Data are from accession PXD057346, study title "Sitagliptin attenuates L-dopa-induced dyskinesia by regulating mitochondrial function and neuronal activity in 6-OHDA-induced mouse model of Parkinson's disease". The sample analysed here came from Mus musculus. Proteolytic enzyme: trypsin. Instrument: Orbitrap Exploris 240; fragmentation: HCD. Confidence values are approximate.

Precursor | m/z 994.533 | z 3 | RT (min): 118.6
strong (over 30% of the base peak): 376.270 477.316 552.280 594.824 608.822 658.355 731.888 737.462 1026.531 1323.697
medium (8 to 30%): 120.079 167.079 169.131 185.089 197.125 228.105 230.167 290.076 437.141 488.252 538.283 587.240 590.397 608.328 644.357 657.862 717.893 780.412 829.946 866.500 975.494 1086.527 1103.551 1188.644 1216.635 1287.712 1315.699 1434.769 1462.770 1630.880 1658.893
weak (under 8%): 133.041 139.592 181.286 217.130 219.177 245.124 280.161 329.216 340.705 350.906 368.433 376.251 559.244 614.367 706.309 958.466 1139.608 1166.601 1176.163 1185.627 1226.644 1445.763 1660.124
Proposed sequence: (tmt)-LDRTMEQIVFPVPSIC(cam)EFLTK(tmt)
ID confidence: almost certain
Modified residues: a TMT 6/10/11-plex tag on the N-terminus, carbamidomethylation on C16 and a TMT 6/10/11-plex tag on K21
Formula: C130[13C]8H223N29[15N]2O37S2
Calculated mass: 2980.6172 Da
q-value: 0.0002
Protein: Inositol 1,4,5-trisphosphate-gated calcium channel ITPR1 (Itpr1, P11881)
Residues: 2200-2220
Species: Mus musculus
Precursor neutral mass: 2980.577 Da
Residues whose order the peaks leave open: L1-R3, T4-E6
Labelled peaks: 120.079 (imm. F), 133.041 (imm. C(cam)), 167.079 (internal PS-H2O), 169.131 (internal PV-CO), 185.089 (internal PS), 197.125 (internal PV), 217.130 (internal FP-CO), 230.167 (tag ion), 245.124 (internal FP), 290.076 (internal C(cam)E), 376.270 (y(1)), 437.141 (internal C(cam)EF), 477.316 (y(2)), 488.252 (b(6)(2+)), 552.280 (b(7)(2+)), 587.240 (internal PSIC(cam)E), 590.397 (y(3)), 608.822 (b(8)(2+)), 614.367 (b(3)), 658.355 (b(9)(2+)), 731.888 (b(10)(2+)), 737.462 (y(4)), 780.412 (b(11)(2+)), 829.946 (b(12)(2+)), 866.500 (y(5)), 958.466 (b(6)-NH3), 975.494 (b(6)), 1026.531 (y(6)), 1086.527 (b(7)-NH3), 1103.551 (b(7)), 1139.608 (y(7)), 1188.644 (a(8)), 1216.635 (b(8)), 1226.644 (y(8)), 1287.712 (a(9)), 1315.699 (b(9)), 1323.697 (y(9)), 1434.769 (a(10)), 1462.770 (b(10)), 1658.893 (b(12))